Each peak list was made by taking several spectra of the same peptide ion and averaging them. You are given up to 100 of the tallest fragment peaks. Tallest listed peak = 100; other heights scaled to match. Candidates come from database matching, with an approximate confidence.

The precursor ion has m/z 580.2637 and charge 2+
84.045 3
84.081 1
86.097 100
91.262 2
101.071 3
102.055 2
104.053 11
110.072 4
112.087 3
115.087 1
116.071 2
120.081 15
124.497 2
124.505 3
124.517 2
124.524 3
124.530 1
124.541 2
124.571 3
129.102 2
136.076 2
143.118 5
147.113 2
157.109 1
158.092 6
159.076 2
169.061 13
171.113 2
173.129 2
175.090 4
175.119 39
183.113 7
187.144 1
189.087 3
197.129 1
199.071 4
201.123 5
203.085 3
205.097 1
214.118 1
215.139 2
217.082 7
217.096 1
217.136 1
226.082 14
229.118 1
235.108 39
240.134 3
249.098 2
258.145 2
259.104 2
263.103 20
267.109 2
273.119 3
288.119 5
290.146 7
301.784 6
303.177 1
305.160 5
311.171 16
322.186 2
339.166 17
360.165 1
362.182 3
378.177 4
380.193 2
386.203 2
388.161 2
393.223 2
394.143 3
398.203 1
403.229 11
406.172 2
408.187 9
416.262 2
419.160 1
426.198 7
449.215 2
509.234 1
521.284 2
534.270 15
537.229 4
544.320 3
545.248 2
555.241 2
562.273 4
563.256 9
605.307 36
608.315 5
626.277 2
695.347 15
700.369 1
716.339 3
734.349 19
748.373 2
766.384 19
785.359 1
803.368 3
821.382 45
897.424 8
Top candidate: DFMASSQAFR
Estimated confidence: very strong, 99%
Monoisotopic mass: 1158.5128 Da
Share of listed intensity explained: 30%
Bond coverage: 8 of 9
Taxon: Escherichia coli
Fragment annotation: y1 at 175.119; y2 at 322.186; y3 at 393.223; y4 at 521.284; y5 at 608.315; y6 at 695.347; y7 at 766.384; y8 at 897.424; y8²⁺ at 449.215; b2 at 263.103; b3 at 394.143; y1-H2O at 157.109; y1-NH3 at 158.092; y2-NH3 at 305.160; y7-H2O at 748.373; a2 at 235.108; Q-NH3 immonium at 84.045; Q immonium at 101.071; M immonium at 104.053; R-NH3 immonium at 112.087; F immonium at 120.081

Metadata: The origin of the sample is Escherichia coli. The spectra were recorded with HCD fragmentation.